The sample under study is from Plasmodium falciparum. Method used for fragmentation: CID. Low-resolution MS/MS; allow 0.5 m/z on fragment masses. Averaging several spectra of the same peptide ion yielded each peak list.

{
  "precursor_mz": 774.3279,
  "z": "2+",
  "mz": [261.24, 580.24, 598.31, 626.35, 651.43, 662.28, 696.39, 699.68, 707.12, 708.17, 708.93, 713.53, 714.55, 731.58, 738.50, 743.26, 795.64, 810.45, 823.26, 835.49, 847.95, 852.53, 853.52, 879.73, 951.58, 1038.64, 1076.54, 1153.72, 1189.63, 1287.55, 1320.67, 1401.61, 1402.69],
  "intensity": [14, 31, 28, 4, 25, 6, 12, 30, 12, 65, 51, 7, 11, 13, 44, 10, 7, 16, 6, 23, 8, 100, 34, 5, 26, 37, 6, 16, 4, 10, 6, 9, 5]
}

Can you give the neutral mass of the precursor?
Subtract 1.00728 from the m/z and multiply the result by 2: 1546.641 Da.

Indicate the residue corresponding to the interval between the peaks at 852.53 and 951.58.
The gap comes to 99.05. The residue that fits is valine (V), residue mass 99.07.

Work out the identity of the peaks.
852.53: y7, 738.50: y6, 1038.64: y9, 853.52: y7 isotope, 580.24: b5-NH3, 598.31: b6-H3PO4, 951.58: y8, 651.43: y5, 835.49: y7-NH3, 810.45: b7, 261.24: y2, 696.39: b6, 1287.55: b11, 1401.61: b12, 1076.54: b10-H3PO4, 1402.69: b12 isotope, 1189.63: b11-H3PO4

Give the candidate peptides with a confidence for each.
NNS[+79.9663]NSVNSNYLNK (confidence 95%)

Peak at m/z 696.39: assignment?
m/z 696.39 is assigned as b6, that is, the first 6 residues (NNSNSV), charge 1+.

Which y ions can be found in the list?
y2, y5, y6, y7, y8 and y9.

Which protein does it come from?
MATH and LRR domain-containing protein PFE0570w (PFE0570w, Q8I3Z1), residues 9848 to 9860.

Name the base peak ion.
Peak at m/z 852.53, assigned y7: the last 7 residues (NSNYLNK), charge 1+.